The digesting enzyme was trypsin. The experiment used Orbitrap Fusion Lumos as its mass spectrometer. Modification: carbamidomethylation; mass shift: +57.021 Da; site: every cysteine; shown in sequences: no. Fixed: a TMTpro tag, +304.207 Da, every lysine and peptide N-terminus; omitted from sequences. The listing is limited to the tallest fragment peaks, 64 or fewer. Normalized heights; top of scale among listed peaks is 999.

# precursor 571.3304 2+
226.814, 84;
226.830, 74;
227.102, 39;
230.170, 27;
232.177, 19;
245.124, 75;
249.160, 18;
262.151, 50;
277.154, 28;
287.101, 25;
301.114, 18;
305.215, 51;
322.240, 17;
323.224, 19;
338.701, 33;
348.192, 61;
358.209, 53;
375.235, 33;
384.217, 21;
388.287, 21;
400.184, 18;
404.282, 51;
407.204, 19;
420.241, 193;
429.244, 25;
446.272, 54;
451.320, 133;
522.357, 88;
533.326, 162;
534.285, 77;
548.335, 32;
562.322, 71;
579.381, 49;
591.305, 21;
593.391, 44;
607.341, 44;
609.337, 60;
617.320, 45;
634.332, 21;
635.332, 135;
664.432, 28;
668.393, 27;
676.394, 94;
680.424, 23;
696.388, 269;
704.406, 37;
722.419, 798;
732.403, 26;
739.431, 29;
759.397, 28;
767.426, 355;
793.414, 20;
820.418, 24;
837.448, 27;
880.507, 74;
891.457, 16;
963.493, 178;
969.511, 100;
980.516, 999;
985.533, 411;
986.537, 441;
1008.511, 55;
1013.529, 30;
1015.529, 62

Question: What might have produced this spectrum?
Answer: DLYALSR (prob. 99%)

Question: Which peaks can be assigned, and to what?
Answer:
y2: 262.151
y3: 375.235
y4: 446.272
y5: 609.337
y6: 722.419
b1: 420.241
b2: 533.326
b3: 696.388
b4: 767.426
b5: 880.507
y2-NH3: 245.124
y3-NH3: 358.209
y4-NH3: 429.244
y6-H2O: 704.406
a3: 668.393
a4: 739.431
p-H2O++: 562.322
internal LYA: 348.192
whole tag: 305.215

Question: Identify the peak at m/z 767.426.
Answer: Peak at m/z 767.426, assigned b4: the first 4 residues (DLYA), charge 1+.

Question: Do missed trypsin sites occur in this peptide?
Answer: Count: 0.